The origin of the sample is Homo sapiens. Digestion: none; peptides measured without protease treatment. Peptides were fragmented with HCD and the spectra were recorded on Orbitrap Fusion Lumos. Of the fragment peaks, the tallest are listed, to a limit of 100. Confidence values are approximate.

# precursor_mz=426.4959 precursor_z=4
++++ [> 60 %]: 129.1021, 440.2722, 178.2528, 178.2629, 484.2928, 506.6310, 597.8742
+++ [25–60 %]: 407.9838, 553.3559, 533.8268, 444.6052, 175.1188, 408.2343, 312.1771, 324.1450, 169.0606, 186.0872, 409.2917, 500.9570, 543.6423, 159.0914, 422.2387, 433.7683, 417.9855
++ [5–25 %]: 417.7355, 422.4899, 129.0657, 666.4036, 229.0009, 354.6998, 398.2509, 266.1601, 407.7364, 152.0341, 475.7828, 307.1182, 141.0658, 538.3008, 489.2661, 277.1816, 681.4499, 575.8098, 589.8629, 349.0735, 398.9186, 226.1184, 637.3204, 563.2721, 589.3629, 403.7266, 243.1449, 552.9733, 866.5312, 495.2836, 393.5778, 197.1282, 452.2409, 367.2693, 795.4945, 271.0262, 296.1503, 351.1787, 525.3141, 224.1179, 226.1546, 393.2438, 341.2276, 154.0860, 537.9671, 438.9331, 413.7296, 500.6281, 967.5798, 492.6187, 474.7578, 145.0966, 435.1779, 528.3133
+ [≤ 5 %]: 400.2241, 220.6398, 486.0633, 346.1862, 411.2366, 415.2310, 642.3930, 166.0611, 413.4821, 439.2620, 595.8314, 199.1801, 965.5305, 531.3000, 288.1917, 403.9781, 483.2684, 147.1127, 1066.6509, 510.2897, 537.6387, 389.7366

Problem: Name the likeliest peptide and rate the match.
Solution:
1. GQWHKVTANKIKHR (0.99)

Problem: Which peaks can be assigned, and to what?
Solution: y3 440.2722 | y8^2+ 484.2928 | y12^3+ 506.6310 | y10^2+ 597.8742 | y4 553.3559 | y9^2+ 533.8268 | y11^3+ 444.6052 | y1 175.1188 | y2 312.1771 | int. WH 324.1450 | b2-17 169.0606 | b2 186.0872 | imm. W 159.0914 | parent-17^4+ 422.2387 | y7^2+ 433.7683 | parent-17^4+ iso1 422.4899 | y11^2+ 666.4036 | y6^2+ 398.2509 | int. HK 266.1601 | y8-17^2+ 475.7828 | y4^2+ 277.1816 | y5 681.4499 | b10^2+ 575.8098 | y10-17^2+ iso1 589.8629 | y10^3+ 398.9186 | b5 637.3204 | y10-17^2+ 589.3629 | int. NK 243.1449 | y7 866.5312 | int. WHK 452.2409 | y6 795.4945 | int. WH-28 296.1503 | y9-17^2+ 525.3141 | y5^2+ 341.2276 | y8 967.5798 | y3^2+ 220.6398 | int. TANK 415.2310 | y9 1066.6509 | b13^3+ 510.2897 | y6-17^2+ 389.7366

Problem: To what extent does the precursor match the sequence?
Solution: Calculated m/z: 426.4958; error: +0.3 ppm.

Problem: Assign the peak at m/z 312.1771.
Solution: m/z 312.1771 represents y2, namely the last 2 residues (HR), charge 1+.

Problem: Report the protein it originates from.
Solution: Laminin subunit alpha-2 (LAMA2, P24043), residues 3023 to 3036.